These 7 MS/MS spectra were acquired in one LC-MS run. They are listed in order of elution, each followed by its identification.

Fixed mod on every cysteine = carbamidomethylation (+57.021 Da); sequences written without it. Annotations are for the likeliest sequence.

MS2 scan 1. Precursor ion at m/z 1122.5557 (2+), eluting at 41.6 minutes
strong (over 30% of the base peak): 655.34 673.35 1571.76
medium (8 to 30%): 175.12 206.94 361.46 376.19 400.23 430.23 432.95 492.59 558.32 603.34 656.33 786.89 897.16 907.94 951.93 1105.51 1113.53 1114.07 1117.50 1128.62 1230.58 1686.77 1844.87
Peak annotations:
175.12 y1
376.19 y4
1117.50 y11
1230.58 y12
1571.76 y15
1686.77 y16
907.94 y17²⁺
430.23 b4
558.32 b5
673.35 b6
655.34 b6-H2O
656.33 b6-NH3
1113.53 p-H2O²⁺
Peptide call: KSVDKDPMLLSGTHVMEGSGR
Certainty: very likely

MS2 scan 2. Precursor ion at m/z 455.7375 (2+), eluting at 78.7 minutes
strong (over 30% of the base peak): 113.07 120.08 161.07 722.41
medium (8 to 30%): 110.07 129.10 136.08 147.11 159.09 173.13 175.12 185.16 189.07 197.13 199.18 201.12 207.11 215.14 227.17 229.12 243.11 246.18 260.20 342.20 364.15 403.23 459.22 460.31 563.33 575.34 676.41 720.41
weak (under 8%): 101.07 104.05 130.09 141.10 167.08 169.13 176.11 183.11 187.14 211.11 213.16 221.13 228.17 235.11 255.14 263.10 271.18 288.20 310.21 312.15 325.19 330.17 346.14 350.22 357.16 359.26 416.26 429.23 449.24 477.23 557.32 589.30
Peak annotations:
147.11 y1
246.18 y2
359.26 y3
460.31 y4
575.34 y5
722.41 y6
189.07 b2
129.10 y1-H2O
130.09 y1-NH3
161.07 a2
312.15 internal DTL-H2O
330.17 internal DTL
346.14 internal FDT-H2O
364.15 internal FDT
429.23 internal DTLV
477.23 internal FDTL
104.05 immonium M
120.08 immonium F
Peptide call: GMFDTLVK
Certainty: near certain

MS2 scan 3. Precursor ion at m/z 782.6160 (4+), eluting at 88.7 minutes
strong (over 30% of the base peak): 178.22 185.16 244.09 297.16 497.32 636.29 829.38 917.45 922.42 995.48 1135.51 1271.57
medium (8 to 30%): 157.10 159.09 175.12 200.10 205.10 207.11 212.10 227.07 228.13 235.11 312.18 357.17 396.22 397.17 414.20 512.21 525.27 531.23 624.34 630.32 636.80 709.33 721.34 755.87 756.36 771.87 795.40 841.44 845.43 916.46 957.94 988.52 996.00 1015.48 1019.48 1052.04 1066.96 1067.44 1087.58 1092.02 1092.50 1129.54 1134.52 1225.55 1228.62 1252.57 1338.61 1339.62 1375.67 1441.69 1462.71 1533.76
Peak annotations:
175.12 y1
312.18 y2
1019.48 y8
1134.52 y9
1271.57 y10
636.29 y10²⁺
1441.69 y12
721.34 y12²⁺
771.87 y13²⁺
829.38 y14²⁺
922.42 y15²⁺
957.94 y16²⁺
709.33 y18³⁺
1135.51 y20²⁺
1252.57 y22²⁺
525.27 b5
624.34 b6
297.16 internal PAQ
396.22 internal PAQV
630.32 internal PAQVYA
159.09 immonium W
Peptide call: LDPAQVYASGPNAWDTAVHDASEEYKHR
Certainty: near certain

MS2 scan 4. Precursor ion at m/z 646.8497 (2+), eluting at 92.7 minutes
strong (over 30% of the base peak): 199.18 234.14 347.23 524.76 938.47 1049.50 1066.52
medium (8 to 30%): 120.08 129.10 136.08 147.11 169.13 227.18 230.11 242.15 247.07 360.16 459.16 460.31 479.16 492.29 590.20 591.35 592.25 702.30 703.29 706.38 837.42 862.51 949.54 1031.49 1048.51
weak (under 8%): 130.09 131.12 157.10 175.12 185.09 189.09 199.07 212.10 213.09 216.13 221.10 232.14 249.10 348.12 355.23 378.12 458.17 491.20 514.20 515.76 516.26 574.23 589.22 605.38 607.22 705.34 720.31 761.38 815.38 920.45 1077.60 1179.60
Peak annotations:
147.11 y1
234.14 y2
347.23 y3
460.31 y4
591.35 y5
706.38 y6
837.42 y7
938.47 y8
1066.52 y9
1179.60 y10
227.18 b2
355.23 b3
129.10 y1-H2O
130.09 y1-NH3
216.13 y2-H2O
1048.51 y9-H2O
1049.50 y9-NH3
524.76 y9-H2O²⁺
815.38 b7-H2O
199.18 a2
212.10 internal QT-H2O
230.11 internal QT
242.15 internal LQ
247.07 internal MD
348.12 internal TMD
360.16 internal DMI
378.12 internal MDM
479.16 internal TMDM
491.20 internal MDMI
Peptide call: LLQTMDMIISK
Certainty: near certain

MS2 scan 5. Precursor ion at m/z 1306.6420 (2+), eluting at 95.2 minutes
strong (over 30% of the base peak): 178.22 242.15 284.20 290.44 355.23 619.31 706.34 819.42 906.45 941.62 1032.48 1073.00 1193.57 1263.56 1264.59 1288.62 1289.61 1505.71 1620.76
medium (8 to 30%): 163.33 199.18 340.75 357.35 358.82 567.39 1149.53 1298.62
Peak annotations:
619.31 y5
706.34 y6
819.42 y7
906.45 y8
1263.56 y11
1505.71 y14
1620.76 y15
1073.00 y19²⁺
1193.57 y22²⁺
284.20 b3
567.39 b6
1032.48 b20-NH3²⁺
199.18 a2
242.15 internal GLA
355.23 internal IGLA
Peptide call: LIGLAVDYFDGGKDQNSLSSEQQK
Certainty: very likely

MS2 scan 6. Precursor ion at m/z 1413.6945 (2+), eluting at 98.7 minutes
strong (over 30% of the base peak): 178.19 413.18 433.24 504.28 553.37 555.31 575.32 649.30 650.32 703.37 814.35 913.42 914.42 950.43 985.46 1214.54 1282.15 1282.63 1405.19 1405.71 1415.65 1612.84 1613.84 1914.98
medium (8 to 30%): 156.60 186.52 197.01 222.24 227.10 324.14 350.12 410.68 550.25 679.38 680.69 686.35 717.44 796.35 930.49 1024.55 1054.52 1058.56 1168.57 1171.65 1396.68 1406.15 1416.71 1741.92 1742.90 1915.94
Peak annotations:
433.24 y4
504.28 y5
575.32 y6
703.37 y7
930.49 y9
1058.56 y10
1416.71 y13
1612.84 y15
1741.92 y16
814.35 b6
913.42 b7
1214.54 b10
686.35 y7-NH3
796.35 b6-H2O
1405.19 p-NH3²⁺
413.18 internal PEW
Peptide call: TYPEWHVATEPVATWQNIQAAGTQK
Certainty: very likely

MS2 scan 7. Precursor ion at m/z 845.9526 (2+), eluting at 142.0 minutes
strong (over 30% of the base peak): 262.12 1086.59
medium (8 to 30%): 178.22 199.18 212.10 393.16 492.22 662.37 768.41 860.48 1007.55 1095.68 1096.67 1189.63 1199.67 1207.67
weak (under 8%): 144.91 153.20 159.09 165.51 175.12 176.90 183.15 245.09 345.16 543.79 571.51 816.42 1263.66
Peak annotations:
175.12 y1
662.37 y6
1086.59 y10
543.79 y10²⁺
1199.67 y11
262.12 b2
393.16 b3
492.22 b4
245.09 b2-NH3
345.16 internal NMV
Peptide call: FNMVIPLVDGMIVSR
Certainty: very likely

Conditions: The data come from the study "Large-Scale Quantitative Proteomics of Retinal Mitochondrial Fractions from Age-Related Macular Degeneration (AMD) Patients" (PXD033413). Taxonomy: Homo sapiens. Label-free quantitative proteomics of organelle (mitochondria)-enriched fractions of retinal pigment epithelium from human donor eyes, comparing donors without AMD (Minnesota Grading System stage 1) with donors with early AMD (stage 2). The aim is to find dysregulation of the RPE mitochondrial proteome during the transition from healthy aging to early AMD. Recorded for this sample: material: retinal pigment epithelium, organelle-enriched fraction; clinical group: no AMD (Minnesota Grading System stage 1). The protease used was trypsin. Tandem mass spectra were obtained on Orbitrap Fusion Lumos.